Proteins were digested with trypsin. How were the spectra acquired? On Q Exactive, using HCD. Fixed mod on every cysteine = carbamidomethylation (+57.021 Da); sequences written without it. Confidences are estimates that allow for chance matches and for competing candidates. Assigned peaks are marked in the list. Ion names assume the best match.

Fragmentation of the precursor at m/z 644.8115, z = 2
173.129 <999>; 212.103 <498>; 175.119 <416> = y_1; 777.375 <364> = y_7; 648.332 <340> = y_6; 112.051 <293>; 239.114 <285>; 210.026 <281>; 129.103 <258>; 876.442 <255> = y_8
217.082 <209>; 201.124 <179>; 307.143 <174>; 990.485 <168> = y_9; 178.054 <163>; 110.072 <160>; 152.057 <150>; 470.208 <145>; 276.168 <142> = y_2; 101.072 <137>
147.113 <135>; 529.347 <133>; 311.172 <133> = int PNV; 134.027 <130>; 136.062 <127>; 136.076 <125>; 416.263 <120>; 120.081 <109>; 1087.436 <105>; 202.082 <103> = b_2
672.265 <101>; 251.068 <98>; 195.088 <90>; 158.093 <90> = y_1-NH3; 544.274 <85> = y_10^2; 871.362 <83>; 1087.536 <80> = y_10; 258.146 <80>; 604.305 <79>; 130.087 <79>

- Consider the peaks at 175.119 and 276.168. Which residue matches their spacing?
  Spacing 101.049 -> threonine (T), residue mass 101.048.

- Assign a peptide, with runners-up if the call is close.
  SNPNVEGSVETR (0.99)

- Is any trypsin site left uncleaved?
  It has none.

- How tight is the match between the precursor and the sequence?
  m/z (calc) = 644.8100; error = +2.3 ppm.

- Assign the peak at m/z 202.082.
  Assignment for m/z 202.082: b_2, i.e. the first 2 residues (SN), charge 1+.